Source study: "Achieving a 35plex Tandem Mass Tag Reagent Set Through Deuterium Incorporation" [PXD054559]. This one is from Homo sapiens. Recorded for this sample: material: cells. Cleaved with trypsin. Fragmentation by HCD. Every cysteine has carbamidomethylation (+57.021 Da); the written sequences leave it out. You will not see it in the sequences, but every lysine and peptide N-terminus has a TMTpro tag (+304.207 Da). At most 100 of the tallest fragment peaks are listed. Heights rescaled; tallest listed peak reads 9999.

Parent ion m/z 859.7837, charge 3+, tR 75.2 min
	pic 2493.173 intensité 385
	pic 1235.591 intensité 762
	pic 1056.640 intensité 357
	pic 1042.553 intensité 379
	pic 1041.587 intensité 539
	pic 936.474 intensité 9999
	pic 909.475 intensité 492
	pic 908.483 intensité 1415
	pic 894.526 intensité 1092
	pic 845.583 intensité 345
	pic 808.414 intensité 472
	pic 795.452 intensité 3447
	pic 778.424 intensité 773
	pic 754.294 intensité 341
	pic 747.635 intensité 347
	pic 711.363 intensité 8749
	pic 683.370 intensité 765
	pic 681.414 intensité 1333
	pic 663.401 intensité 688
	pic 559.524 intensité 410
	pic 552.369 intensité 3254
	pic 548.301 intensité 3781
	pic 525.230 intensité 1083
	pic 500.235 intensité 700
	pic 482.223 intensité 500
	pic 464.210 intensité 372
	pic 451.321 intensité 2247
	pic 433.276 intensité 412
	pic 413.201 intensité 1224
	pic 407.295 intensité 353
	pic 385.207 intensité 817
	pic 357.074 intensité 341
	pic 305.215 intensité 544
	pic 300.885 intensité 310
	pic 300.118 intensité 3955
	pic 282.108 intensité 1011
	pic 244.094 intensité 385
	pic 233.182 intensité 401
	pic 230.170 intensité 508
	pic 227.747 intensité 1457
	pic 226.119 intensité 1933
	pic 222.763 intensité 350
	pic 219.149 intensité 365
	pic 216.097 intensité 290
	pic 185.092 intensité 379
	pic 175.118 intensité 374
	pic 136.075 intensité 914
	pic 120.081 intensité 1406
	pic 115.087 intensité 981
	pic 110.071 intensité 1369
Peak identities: immonium F at 120.081; immonium Y at 136.075; PS internal at 185.092; NE-CO internal at 216.097; PQ internal at 226.119; NE internal at 244.094; PSD-H2O internal at 282.108; PSD internal at 300.118; tag ion at 305.215; PSDL internal at 413.201; b1 at 433.276; y1 at 451.321; PSDLS internal at 500.235; PQPSD internal at 525.230; b2 at 548.301; y2 at 552.369; y3-H2O at 663.401; y3 at 681.414; a3 at 683.370; b3 at 711.363; y4-NH3 at 778.424; y4 at 795.452; b4 at 808.414; y5 at 894.526; a5 at 908.483; b5 at 936.474; y6 at 1041.587; b8 at 1235.591
Top candidate: QDYPQPSDLSTFVNETK (99%)
Elemental formula: C102[13C]14H179N23[15N]4O38 | Matched intensity: 82% | Order not fixed by the main ion series: P6-D8, L9-T11